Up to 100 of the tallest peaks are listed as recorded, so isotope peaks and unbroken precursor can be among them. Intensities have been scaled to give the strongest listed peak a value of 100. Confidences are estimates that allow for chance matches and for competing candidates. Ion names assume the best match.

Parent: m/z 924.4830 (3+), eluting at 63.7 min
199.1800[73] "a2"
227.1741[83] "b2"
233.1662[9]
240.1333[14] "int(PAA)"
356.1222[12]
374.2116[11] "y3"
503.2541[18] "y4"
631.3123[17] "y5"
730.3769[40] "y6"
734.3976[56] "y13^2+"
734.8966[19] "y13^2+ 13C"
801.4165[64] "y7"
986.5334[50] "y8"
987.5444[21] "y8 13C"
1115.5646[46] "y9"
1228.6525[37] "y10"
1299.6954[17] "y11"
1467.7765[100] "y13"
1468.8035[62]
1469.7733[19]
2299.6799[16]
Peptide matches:
1. LLLFSDGNSQGATPAAIEK[+57.0215]AVQEAQR [toss-up, 40%]

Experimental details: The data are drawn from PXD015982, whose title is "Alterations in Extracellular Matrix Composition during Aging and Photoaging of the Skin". Taxonomy: Homo sapiens. Sample details: material: skin, forearm (sun-exposed). Proteolysis: trypsin. These spectra were measured on LTQ Orbitrap Velos.